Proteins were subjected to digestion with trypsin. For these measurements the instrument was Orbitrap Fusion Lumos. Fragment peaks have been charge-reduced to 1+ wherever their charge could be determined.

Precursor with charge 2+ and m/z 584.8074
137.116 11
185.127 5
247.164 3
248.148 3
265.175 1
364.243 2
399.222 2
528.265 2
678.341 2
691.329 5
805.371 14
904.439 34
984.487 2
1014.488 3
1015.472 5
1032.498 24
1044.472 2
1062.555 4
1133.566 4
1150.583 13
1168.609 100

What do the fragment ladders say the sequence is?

The uncharged mass of the precursor at m/z 584.8074 (2+) is 1167.600 Da.

The y series goes from the C-terminus, and its starting value is water plus a proton (19.018):
y1 185.127: +166.109 = R(+10.01)
y3 399.222: +214.095 = perhaps D + V (order unknown)
y4 528.265: +129.043 = E
y5 691.329: +163.064 = Y
y6 805.371: +114.042 = N
y7 904.439: +99.068 = V
y8 1032.498: +128.059 = Q
Intact peptide (MH+) less the final y ion: 136.11 = K(+8.01)

b fragments, read from the N-terminus, starting with one proton (1.007):
b(n) 265.175: +264.168 = a stretch of undetermined residues
b(n) 364.243: +99.068 = V
b(n) 984.487: +620.244 = a stretch of undetermined residues
Spacing between the final b ion and MH+ minus water: 166.11 = R(+10.01)

The steps fix K[+8.0142]QVNYE{214.095}R[+10.0083], where a mass stands for residues that they leave open.

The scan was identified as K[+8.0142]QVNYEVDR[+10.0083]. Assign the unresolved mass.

VD accounts for the 214.095 gap (calc. 214.095).
Total: 1167.600 Da calculated, 1167.600 Da from the precursor.

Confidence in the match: 99%
Matched peaks: 185.13 is y1; 247.16 is b2-H2O; 248.15 is b2-NH3; 265.18 is b2; 364.24 is b3; 399.22 is y3; 528.27 is y4; 691.33 is y5; 805.37 is y6; 904.44 is y7; 984.49 is b8; 1014.49 is y8-H2O; 1015.47 is y8-NH3; 1032.50 is y8; 1168.61 is precursor